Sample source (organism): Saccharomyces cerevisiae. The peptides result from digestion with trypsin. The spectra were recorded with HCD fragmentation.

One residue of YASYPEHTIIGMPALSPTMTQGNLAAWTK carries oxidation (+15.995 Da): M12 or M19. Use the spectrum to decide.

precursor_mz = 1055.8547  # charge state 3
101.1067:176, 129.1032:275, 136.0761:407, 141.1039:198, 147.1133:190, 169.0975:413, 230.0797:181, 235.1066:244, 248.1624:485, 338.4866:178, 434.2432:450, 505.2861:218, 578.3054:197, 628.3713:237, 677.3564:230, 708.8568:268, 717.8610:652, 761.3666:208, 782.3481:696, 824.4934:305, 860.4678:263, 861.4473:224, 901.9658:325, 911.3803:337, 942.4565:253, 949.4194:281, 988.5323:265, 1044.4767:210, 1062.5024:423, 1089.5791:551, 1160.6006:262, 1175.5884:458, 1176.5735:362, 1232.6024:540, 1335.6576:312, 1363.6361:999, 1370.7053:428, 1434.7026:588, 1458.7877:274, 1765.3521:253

The ion evidence from y13++ at 717.8610, b12+ at 1363.6361 and y13+ at 1434.7026 matches a modified M19 and not a modification on M12. Answer: M19 (YASYPEHTIIGMPALSPTM[Oxidation]TQGNLAAWTK).

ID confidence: 0.98
Fragment ions: y1+ (147.1133), y2+ (248.1624), y3+ (434.2432), y4+ (505.2861), y8+ (860.4678), y9+ (988.5323), y10+ (1089.5791), y13+ (1434.7026), y13++ (717.8610), y14++ (761.3666), y17++ (901.9658), b2+ (235.1066), b8+ (949.4194), b9+ (1062.5024), b10+ (1175.5884), b11+ (1232.6024), b12+ (1363.6361), y1-H2O+ (129.1032), y13-H2O++ (708.8568), b9-H2O+ (1044.4767), a12+ (1335.6576), internal PA-CO (141.1039), internal PA (169.0975), K immonium (101.1067), Y immonium (136.0761)